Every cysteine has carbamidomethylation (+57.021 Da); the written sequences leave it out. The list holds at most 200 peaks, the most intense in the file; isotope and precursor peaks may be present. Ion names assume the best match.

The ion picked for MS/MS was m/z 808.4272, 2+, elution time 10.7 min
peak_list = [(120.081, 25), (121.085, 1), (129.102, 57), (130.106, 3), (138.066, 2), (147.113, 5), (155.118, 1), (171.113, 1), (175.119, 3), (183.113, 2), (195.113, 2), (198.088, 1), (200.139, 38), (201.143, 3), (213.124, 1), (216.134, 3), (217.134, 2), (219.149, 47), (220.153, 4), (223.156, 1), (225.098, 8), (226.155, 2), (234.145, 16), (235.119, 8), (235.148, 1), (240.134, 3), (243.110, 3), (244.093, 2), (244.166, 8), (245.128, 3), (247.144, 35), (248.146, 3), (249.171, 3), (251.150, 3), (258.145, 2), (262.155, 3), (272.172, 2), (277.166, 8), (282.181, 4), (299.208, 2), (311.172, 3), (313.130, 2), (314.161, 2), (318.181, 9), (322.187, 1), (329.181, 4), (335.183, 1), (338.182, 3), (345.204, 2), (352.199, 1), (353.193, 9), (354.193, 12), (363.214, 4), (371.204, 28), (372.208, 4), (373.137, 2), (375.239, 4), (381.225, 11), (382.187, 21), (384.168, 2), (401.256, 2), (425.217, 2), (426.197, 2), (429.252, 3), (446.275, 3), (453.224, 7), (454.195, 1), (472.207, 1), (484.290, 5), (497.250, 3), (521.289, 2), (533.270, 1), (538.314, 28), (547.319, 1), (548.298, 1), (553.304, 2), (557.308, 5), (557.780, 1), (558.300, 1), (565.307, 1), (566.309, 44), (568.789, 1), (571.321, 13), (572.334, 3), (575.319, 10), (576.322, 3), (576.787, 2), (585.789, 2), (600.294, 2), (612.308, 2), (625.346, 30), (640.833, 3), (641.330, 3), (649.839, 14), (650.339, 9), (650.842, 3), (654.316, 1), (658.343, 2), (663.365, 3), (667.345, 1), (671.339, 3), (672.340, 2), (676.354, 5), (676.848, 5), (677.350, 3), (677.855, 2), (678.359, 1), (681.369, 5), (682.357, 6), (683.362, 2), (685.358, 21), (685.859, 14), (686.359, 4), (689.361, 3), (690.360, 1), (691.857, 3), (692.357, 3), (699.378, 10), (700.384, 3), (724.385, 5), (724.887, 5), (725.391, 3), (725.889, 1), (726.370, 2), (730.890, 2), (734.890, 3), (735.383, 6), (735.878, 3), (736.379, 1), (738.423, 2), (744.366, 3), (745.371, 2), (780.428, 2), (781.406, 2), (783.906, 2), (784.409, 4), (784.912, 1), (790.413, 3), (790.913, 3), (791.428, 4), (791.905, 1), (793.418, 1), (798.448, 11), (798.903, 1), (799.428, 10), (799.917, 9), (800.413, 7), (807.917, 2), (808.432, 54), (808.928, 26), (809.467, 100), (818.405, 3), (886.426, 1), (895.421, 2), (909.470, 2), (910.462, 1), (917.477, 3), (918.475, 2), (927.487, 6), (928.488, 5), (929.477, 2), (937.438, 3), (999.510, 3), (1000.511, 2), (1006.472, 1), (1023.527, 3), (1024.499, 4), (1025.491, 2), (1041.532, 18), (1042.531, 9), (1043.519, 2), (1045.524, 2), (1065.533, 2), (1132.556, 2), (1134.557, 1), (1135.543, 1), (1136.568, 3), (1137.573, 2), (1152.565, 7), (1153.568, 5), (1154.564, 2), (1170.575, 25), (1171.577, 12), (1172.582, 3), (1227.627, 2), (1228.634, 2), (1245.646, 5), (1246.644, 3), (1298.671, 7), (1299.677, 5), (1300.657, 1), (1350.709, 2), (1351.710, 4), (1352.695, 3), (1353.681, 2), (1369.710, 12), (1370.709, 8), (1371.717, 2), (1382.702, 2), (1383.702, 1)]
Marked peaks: 147.113 y1 +K, 234.145 y2 +S, 371.204 y3 +H, 484.290 y4 +L, 571.321 y5 +S, 699.378 y6 +Q, 798.448 y7 +V, 927.487 y8 +E, 1041.532 y9 +N, 1170.575 y10 +E, 585.789 y10++, 1298.671 y11 +K, 649.839 y11++, 1369.710 y12 +A, 685.358 y12++, 734.890 y13++ +V, 247.144 b2 +FV, 318.181 b3 +A, 446.275 b4 +K, 575.319 b5 +E, 689.361 b6 +N, 818.405 b7 +E, 917.477 b8 +V, 1045.524 b9 +Q, 1132.556 b10 +S, 1245.646 b11 +L, 1382.702 b12 +H, 691.857 b12++, 129.102 y1-H2O, 216.134 y2-H2O, 353.193 y3-H2O, 553.304 y5-H2O, 681.369 y6-H2O, 682.357 y6-NH3, 909.470 y8-H2O, 910.462 y8-NH3, 1023.527 y9-H2O, 1024.499 y9-NH3, 1152.565 y10-H2O, 576.787 y10-H2O++, 640.833 y11-H2O++, 676.354 y12-H2O++, 429.252 b4-NH3, 557.308 b5-H2O, 557.780 b10-H2O++, 1227.627 b11-H2O, 726.370 b13-H2O++, 219.149 a2, 790.413 a7, 799.428 p-H2O++, 799.917 p-NH3++, 171.113 internal VA, 200.139 internal AK, 223.156 internal LH-CO, 225.098 internal HS, 240.134 internal KE-H2O, 244.093 internal EN, 251.150 internal LH, 258.145 internal KE, 299.208 internal VAK, 311.172 internal AKE-H2O, 329.181 internal AKE, 338.182 internal SLH, 373.137 internal ENE, 425.217 internal SLHS, 472.207 internal ENEV, 120.081 imm F, 121.085 imm F isotope, 130.106 y1-H2O isotope, 201.143 internal AK isotope, 220.153 a2 isotope, 235.148 y2 isotope, 248.146 b2 isotope, 372.208 y3 isotope, 576.322 b5 isotope, 641.330 y11-H2O++ isotope, 650.339 y11++ isotope, 650.842 y11++ 2nd isotope, 683.362 y6-NH3 isotope, 685.859 y12++ isotope, 686.359 y12++ 2nd isotope, 690.360 b6 isotope, 692.357 b12++ isotope, 700.384 y6 isotope, 800.413 p-NH3++ isotope, 918.475 b8 isotope, 928.488 y8 isotope, 1042.531 y9 isotope, 1153.568 y10-H2O isotope, 1154.564 y10-H2O 2nd isotope, 1171.577 y10 isotope, 1172.582 y10 2nd isotope, 1228.634 b11-H2O isotope, 1246.644 b11 isotope, 1299.677 y11 isotope, 1370.709 y12 isotope, 1371.717 y12 2nd isotope, 1383.702 b12 isotope
Proposed peptide: FVAKENEVQSLHSK, 99%
Modifications: none; Chemical formula: C71H114N20O23; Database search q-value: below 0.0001; Protein match: Kinectin (KTN1, Q86UP2); Measured neutral mass: 1614.840 Da; Residues the ladder does not order: none

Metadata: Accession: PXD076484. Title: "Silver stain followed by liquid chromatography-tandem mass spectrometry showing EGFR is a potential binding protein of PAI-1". Sample from Homo sapiens. Recorded for this sample: strain: Panc-1; material: pancreatic ductal adenocarcinoma cells; treatment: pull-down with bait Flag-PAI-1; extract: anti-Flag immunoprecipitate. Protein cleavage by trypsin. Acquired on Q Exactive Plus with HCD.